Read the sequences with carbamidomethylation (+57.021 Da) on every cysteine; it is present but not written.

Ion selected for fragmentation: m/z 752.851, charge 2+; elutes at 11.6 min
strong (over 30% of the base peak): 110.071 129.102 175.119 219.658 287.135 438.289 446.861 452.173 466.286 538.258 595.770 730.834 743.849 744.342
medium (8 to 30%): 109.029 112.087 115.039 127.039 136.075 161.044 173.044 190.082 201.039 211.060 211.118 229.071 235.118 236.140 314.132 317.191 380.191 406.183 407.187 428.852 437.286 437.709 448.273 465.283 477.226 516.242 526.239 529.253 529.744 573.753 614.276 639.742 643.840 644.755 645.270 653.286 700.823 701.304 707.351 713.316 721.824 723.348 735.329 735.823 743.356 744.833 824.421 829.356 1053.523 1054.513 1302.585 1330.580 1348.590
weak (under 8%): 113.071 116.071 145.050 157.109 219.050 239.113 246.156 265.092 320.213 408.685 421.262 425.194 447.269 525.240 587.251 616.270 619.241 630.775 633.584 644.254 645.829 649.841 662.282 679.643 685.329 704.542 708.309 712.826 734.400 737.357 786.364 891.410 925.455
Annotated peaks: 110.071 (imm H), 112.087 (imm R-NH3), 157.109 (y1-H2O), 175.119 (y1), 246.156 (y2), 317.191 (y3), 452.173 (b4), 477.226 (y4), 587.251 (y10-NH3++), 595.770 (y10++), 614.276 (y5), 653.286 (y11++), 743.849 (prec-H2O++), 744.342 (prec-NH3++), 824.421 (y7), 891.410 (b8), 925.455 (y8), 1053.523 (y9), 1302.585 (a12), 1330.580 (b12)
Candidate: AKDDQTPLHCAAR plus a sodium ion in place of a proton (+21.982 Da), site not determined
Estimated confidence: good, 90%
Other contenders: n/a
Measured neutral mass: 1503.687 Da

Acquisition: The digesting enzyme was trypsin. The mass spectrometer used was Q Exactive HF, with HCD as the fragmentation method.